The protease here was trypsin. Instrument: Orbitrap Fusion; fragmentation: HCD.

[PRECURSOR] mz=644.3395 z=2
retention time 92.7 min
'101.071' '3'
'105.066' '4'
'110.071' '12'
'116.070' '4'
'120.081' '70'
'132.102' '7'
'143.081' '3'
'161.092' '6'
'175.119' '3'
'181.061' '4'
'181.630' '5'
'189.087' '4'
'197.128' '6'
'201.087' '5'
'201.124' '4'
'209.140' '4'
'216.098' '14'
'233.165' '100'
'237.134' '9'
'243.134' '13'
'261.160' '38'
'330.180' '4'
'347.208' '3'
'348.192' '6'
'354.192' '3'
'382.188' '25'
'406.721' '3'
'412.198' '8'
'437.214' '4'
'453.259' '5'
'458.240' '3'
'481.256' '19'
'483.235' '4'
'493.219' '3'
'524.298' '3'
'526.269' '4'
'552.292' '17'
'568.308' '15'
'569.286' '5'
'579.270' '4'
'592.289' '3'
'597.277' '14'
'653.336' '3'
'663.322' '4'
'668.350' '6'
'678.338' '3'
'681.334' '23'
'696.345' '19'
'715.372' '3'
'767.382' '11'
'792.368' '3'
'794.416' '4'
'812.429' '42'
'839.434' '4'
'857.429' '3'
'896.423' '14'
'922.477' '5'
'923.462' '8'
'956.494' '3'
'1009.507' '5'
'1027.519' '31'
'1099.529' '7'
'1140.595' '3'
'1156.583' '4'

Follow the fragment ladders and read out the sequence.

Precursor m/z = 644.3395, charge = 2+, neutral mass = 1286.664 Da.

In the y series, reading runs from the C-terminus and begins at water plus a proton (19.018):
y1 132.102: +113.084 = L/I
y ion 568.308: +436.206 = a stretch of undetermined residues
y ion 715.372: +147.064 = F
y ion 812.429: +97.057 = P
y ion 1140.595: +328.166 = a stretch of undetermined residues
Spacing between the final y ion and MH+: 147.08 = F

b-ion series, N-terminus onward, starting at 1.007 (a proton):
b2 261.160: +260.153 = a gap that fits F + L/I (order open)
b3 348.192: +87.032 = S
b ion 857.429: +509.237 = a stretch of undetermined residues
b ion 956.494: +99.065 = V
b ion 1027.519: +71.025 = A
Going from the last b ion to the whole peptide (MH+ minus water): 242.14 = a gap that fits E + L/I, or K + N (order open)

Between the cleavages of b 261.160 and y 1140.595, by the precursor mass: 113.08 = L/I
Between the cleavages of b 348.192 and y 812.429, by the precursor mass: 128.06 = Q
Between the cleavages of b 857.429 and y 568.308, by the precursor mass: 137.06 = H
Between the cleavages of b 1027.519 and y 132.102, by the precursor mass: 129.06 = E

The peptide assignment is FLSQPFHVAEI, for which the calculated mass is 1286.666 Da. The mass differences alone cannot distinguish L from I.

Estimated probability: 99%
Annotation: 233.165 = a2, 120.081 = F immonium, 812.429 = y7, 261.160 = b2, 1027.519 = b9, 382.188 = int. PFH, 681.334 = int. PFHVAE, 481.256 = int. PFHV, 552.292 = int. PFHVA, 568.308 = y5, 216.098 = int. SQ, 243.134 = y2-H2O, 110.071 = H immonium, 237.134 = int. HV, 923.462 = y8-NH3, 132.102 = y1, 348.192 = b3, 922.477 = y8-H2O, 201.087 = int. AE, 1009.507 = b9-H2O, 794.416 = y7-H2O, 201.124 = int. LS, 330.180 = b3-H2O, 437.214 = int. HVAE, 209.140 = int. HV-CO, 1156.583 = b10, 1140.595 = y10, 857.429 = b7, 458.240 = b4-H2O, 406.721 = y7++, 101.071 = Q immonium, 956.494 = b8, 715.372 = y6